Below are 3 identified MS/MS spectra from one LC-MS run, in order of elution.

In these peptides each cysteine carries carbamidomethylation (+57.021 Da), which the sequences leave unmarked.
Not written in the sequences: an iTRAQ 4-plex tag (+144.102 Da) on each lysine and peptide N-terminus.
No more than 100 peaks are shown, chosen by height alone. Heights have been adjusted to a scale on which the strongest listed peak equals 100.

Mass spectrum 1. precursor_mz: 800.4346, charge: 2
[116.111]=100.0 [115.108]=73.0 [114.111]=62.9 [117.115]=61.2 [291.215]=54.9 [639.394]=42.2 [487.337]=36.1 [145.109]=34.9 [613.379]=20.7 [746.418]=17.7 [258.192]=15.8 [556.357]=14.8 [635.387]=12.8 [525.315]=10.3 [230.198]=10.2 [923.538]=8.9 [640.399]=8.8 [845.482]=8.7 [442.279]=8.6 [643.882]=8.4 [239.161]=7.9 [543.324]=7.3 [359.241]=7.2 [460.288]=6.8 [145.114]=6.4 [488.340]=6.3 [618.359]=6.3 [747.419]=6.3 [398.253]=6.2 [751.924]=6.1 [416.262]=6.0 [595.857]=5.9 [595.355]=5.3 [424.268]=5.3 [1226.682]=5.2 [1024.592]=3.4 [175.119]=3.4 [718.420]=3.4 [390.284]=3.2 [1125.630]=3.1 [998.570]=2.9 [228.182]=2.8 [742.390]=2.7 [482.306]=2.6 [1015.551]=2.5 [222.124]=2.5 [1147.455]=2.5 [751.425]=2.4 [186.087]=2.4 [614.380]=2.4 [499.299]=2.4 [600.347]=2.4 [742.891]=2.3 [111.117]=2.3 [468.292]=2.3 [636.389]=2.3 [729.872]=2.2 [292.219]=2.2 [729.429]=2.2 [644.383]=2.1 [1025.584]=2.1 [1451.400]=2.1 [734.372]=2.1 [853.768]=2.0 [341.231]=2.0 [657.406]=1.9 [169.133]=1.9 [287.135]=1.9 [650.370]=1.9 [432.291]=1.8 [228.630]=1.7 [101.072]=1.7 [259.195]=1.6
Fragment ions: 291.215 is y1 +K | 390.284 is y2 +V | 487.337 is y3 +P | 258.192 is b1 +L | 359.241 is b2 +T | 460.288 is b3 +T | 618.359 is b5 +TG | 746.418 is b6 +Q | 845.482 is b7 +V | 556.357 is y4-H3PO4 | 657.406 is y5-H3PO4 | 341.231 is b2-H2O | 442.279 is b3-H2O | 543.324 is b4-H2O | 600.347 is b5-H2O | 1015.551 is b9-H3PO4 | 230.198 is a1 | 432.291 is a3 | 718.420 is a6 | 186.087 is int. GQ | 287.135 is int. TGQ | 101.072 is imm Q | 145.109 is intact tag | 114.111 is tag reporter | 115.108 is tag reporter | 116.111 is tag reporter | 117.115 is tag reporter | 259.195 is b1 iso1 | 292.219 is y1 iso1 | 488.340 is y3 iso1 | 747.419 is b6 iso1
Likeliest peptide: LTTTGQVTS[Phospho]PVK, secure, 98%
Calculated mass: 1598.8524 Da
Mass error: +1.4 ppm
Matched intensity: 71%
Measured neutral mass: 1598.855 Da

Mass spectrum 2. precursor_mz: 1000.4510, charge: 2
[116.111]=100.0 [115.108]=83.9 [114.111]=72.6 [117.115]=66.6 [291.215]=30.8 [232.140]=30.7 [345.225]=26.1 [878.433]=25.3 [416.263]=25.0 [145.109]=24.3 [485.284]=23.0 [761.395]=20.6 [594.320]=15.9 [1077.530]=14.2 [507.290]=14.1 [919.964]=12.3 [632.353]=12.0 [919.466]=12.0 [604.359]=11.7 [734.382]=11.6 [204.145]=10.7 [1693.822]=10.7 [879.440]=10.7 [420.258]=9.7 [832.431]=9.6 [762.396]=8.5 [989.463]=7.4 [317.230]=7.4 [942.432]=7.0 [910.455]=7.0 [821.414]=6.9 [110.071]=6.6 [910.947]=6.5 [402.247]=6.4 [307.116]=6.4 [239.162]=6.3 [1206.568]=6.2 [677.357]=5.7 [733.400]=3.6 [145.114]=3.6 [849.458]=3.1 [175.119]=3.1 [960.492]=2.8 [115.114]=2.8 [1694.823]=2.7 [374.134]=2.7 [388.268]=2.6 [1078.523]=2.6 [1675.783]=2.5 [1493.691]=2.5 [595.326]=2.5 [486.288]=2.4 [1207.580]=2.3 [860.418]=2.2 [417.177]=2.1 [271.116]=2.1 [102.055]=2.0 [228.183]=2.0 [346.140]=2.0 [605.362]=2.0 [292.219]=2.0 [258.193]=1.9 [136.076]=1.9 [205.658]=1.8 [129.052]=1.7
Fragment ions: 291.215 is y1 +K | 420.258 is y2 +E | 507.290 is y3 +S | 594.320 is y4 +S | 942.432 is y8 | 232.140 is b1 +S | 345.225 is b2 +L | 416.263 is b3 +A | 402.247 is y2-H2O | 677.357 is y5-CH4SO | 734.382 is y6-CH4SO | 821.414 is y7-CH4SO | 878.433 is y8-CH4SO | 1077.530 is y10-CH4SO | 1206.568 is y11-CH4SO | 485.284 is b4-H3PO4 | 632.353 is b5-H3PO4 | 761.395 is b6-H3PO4 | 832.431 is b7-H3PO4 | 960.492 is b8-H3PO4 | 204.145 is a1 | 317.230 is a2 | 388.268 is a3 | 102.055 is imm E | 145.109 is intact tag | 114.111 is tag reporter | 115.108 is tag reporter | 115.114 is tag reporter | 116.111 is tag reporter | 117.115 is tag reporter | 292.219 is y1 iso1 | 486.288 is b4-H3PO4 iso1 | 595.326 is y4 iso1 | 762.396 is b6-H3PO4 iso1 | 879.440 is y8-CH4SO iso1 | 1078.523 is y10-CH4SO iso1 | 1207.580 is y11-CH4SO iso1
Likeliest peptide: SLAS[Phospho]FEAQGSGM[Oxidation]SSEK, secure, 99%
Calculated mass: 1998.8849 Da
Mass error: +1.3 ppm
Matched intensity: 84%
Measured neutral mass: 1998.887 Da

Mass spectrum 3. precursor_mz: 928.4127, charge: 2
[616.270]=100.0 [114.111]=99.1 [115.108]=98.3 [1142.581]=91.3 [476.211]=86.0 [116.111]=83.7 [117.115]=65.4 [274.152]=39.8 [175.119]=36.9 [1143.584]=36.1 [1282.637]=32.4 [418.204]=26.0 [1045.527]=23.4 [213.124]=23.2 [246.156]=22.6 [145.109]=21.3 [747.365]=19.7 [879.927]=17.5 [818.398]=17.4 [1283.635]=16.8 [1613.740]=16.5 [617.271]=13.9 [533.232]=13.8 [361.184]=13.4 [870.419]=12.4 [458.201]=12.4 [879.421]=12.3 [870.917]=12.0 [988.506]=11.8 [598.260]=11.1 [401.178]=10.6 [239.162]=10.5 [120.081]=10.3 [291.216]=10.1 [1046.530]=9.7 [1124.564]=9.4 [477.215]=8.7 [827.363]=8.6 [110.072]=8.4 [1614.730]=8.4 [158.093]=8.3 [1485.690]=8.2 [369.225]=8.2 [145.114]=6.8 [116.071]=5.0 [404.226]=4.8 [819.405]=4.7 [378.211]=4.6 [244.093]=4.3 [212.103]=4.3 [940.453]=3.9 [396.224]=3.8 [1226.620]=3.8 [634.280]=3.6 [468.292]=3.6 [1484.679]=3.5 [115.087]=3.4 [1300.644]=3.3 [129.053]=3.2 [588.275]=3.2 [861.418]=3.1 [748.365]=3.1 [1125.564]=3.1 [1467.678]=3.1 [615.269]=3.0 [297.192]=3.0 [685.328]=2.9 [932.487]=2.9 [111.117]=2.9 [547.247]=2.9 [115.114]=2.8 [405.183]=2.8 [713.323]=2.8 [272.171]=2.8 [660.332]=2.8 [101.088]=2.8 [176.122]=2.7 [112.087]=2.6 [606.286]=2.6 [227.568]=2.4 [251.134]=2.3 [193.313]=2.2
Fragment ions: 175.119 is y1 +R | 418.204 is y3 +NE | 547.247 is y4 +E | 660.332 is y5 +L | 747.365 is y6 +S | 818.398 is y7 +A | 988.506 is y9 +GL | 1045.527 is y10 +G | 1142.581 is y11 +P | 274.152 is b1 +E | 361.184 is b2 +S | 476.211 is b3 +D | 533.232 is b4 +G | 158.093 is y1-NH3 | 401.178 is y3-NH3 | 1124.564 is y11-H2O | 1282.637 is y13-H3PO4 | 458.201 is b3-H2O | 616.270 is b5-H3PO4 | 713.323 is b6-H3PO4 | 827.363 is b8-H3PO4 | 940.453 is b9-H3PO4 | 246.156 is a1 | 879.421 is parent-H3PO4++ | 212.103 is int. PGG | 244.093 is int. EN | 396.224 is int. PGGLA | 112.087 is imm R-NH3 | 145.109 is intact tag | 114.111 is tag reporter | 115.108 is tag reporter | 115.114 is tag reporter | 116.111 is tag reporter | 117.115 is tag reporter | 176.122 is y1 iso1 | 477.215 is b3 iso1 | 617.271 is b5-H3PO4 iso1 | 748.365 is y6 iso1 | 819.405 is y7 iso1 | 879.927 is parent-H3PO4++ iso1 | 1046.530 is y10 iso1 | 1125.564 is y11-H2O iso1 | 1143.584 is y11 iso1 | 1283.635 is y13-H3PO4 iso1
Likeliest peptide: ESDGT[Phospho]PGGLASLENER, secure, 99%
Calculated mass: 1854.8119 Da
Mass error: -0.5 ppm
Matched intensity: 83%
Measured neutral mass: 1854.811 Da

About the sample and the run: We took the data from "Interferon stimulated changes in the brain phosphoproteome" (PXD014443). Sample: Mus musculus. Experimental condition: material: primary astrocytes; extract: singly phosphorylated peptides; fraction: 2. The proteins underwent trypsin digestion. MS instrument: Q Exactive.